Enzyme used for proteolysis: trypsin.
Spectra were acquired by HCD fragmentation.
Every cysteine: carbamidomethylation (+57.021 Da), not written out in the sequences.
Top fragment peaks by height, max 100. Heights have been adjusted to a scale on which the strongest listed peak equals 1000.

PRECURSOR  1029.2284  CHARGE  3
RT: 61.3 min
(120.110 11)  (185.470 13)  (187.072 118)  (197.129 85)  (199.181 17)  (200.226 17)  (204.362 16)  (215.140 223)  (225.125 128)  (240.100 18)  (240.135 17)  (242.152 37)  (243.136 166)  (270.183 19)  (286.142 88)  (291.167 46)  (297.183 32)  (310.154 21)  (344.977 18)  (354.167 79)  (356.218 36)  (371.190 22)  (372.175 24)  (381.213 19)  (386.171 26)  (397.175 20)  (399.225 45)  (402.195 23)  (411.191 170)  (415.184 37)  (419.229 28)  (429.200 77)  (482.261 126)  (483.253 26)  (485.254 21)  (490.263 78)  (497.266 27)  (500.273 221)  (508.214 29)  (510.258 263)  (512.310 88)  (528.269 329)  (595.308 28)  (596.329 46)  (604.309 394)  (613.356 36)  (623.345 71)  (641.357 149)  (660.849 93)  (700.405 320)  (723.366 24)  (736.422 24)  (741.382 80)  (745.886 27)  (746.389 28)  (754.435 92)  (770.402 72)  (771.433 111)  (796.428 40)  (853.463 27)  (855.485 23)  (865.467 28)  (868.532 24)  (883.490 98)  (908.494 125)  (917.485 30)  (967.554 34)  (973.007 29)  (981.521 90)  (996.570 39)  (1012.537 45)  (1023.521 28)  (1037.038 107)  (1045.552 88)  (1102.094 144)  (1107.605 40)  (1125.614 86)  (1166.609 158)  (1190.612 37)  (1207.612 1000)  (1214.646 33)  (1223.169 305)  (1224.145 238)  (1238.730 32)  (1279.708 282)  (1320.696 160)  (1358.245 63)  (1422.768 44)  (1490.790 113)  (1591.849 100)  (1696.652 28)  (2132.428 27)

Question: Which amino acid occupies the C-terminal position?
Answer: It is lysine (K).

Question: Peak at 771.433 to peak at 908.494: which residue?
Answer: Delta = 137.061; match: histidine (H) (residue mass 137.059).

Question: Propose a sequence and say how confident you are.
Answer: ELEGVILELQEQLTGLIPSDHAPLAQGSK
ID confidence: almost certain

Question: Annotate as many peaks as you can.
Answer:
EG internal 187.072
a2 215.140
b2-H2O 225.125
LQ internal 242.152
b2 243.136
GVI internal 270.183
EGV internal 286.142
y3 291.167
b3-H2O 354.167
ILE internal 356.218
b3 372.175
QEQ internal 386.171
LEGV internal 399.225
y4-NH3 402.195
b4-H2O 411.191
y4 419.229
b4 429.200
y5 490.263
a5 500.273
PSDHA internal 508.214
b5-H2O 510.258
b5 528.269
y12-H2O^2 595.308
y12^2 604.309
a6 613.356
b6-H2O 623.345
b6 641.357
y13^2 660.849
y7 700.405
b7-H2O 736.422
b7 754.435
y8 771.433
y16^2 796.428
a8 855.485
b8-H2O 865.467
b8 883.490
y9 908.494
y19-NH3^2 973.007
y19^2 981.521
b9 996.570
y10 1023.521
y20-NH3^2 1037.038
y20^2 1045.552
y21^2 1102.094
b10-NH3 1107.605
y22^2 1166.609
y12 1207.612
y23-NH3^2 1214.646
y23^2 1223.169
y24^2 1279.708
y13 1320.696
y15 1490.790
y16 1591.849

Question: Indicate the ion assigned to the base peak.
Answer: That peak, m/z 1207.612, is y12: the last 12 residues (PSDHAPLAQGSK), charge 1+.

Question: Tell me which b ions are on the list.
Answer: b2, b3, b4, b5, b6, b7, b8 and b9.

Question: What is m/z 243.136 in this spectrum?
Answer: That's b2 at m/z 243.136, in other words the first 2 residues (EL), charge 1+.